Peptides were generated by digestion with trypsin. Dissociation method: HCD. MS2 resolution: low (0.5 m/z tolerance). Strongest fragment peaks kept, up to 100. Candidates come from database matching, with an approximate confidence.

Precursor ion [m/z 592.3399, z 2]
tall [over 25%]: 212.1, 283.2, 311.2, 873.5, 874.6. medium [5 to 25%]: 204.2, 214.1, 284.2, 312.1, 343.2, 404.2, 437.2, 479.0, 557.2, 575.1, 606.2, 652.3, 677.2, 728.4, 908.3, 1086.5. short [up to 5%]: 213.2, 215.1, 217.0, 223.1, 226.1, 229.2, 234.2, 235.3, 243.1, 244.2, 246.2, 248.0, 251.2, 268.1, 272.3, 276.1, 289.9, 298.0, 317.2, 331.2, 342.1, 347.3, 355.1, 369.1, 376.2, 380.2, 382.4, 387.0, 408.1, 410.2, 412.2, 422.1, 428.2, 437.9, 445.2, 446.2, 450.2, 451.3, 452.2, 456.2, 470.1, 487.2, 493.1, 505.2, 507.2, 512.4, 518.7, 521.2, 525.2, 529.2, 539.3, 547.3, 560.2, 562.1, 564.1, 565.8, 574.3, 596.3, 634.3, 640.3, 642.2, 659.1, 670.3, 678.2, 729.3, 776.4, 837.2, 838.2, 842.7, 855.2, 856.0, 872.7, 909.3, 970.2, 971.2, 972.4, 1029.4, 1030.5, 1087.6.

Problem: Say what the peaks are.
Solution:
204.2: y2 +GK
317.2: y3 +I
404.2: y4 +S
505.2: y5 +T
606.2: y6 +T
677.2: y7 +A
776.4: y8 +V
873.5: y9 +P
1086.5: y12 +GGV
212.1: b3 +PGG
311.2: b4 +V
408.1: b5 +P
507.2: b6 +V
283.2: a4
380.2: a5
678.2: y7 isotope
874.6: y9 isotope
1087.6: y12 isotope

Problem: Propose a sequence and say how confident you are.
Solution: PGGVPVATTSIGK (confident)

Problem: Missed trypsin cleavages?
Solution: Count: 0.

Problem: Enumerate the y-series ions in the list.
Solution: y2, y3, y4, y5, y6, y7, y8, y9 and y12.